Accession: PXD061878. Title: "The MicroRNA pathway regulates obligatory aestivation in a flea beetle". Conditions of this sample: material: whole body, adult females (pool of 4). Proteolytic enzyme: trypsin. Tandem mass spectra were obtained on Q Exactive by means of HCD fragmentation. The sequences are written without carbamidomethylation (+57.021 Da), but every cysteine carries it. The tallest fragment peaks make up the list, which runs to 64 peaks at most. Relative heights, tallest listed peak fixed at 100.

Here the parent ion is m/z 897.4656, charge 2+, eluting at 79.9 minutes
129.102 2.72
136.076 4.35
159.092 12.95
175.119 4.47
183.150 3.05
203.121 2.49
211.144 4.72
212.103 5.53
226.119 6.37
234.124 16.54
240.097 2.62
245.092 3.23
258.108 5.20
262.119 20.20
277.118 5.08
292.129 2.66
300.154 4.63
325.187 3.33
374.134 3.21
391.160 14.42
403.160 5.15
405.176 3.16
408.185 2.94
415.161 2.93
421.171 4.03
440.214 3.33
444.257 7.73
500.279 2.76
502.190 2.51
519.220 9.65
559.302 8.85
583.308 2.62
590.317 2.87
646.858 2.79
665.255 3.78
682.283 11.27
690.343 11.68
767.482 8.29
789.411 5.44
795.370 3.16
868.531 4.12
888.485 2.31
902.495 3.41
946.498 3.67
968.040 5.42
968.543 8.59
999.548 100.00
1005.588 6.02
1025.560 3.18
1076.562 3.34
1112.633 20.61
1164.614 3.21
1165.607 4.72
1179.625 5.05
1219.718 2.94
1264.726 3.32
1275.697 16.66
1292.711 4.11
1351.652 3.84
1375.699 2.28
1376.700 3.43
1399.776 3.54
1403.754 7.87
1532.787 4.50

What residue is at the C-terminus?
Arginine (R)

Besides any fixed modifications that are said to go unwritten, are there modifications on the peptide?
No, there is none to report.

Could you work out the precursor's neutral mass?
1792.917 Da [(m/z − 1.00728) × 2].

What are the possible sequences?
NFEQYLPLVMGPVMR - 90%

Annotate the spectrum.
136.076 is immonium Y, 175.119 is y1, 183.150 is int. LP-CO, 211.144 is int. LP, 234.124 is a2, 240.097 is int. EQ-H2O, 245.092 is b2-NH3, 258.108 is int. EQ, 262.119 is b2, 277.118 is int. FE, 292.129 is int. QY, 374.134 is b3-NH3, 391.160 is b3, 403.160 is int. EQY-H2O, 405.176 is int. FEQ, 421.171 is int. EQY, 500.279 is y9++, 502.190 is b4-NH3, 519.220 is b4, 559.302 is y5, 665.255 is b5-NH3, 682.283 is b5, 690.343 is y6, 789.411 is y7, 795.370 is b6, 902.495 is y8, 999.548 is y9, 1112.633 is y10, 1275.697 is y11, 1403.754 is y12, 1532.787 is y13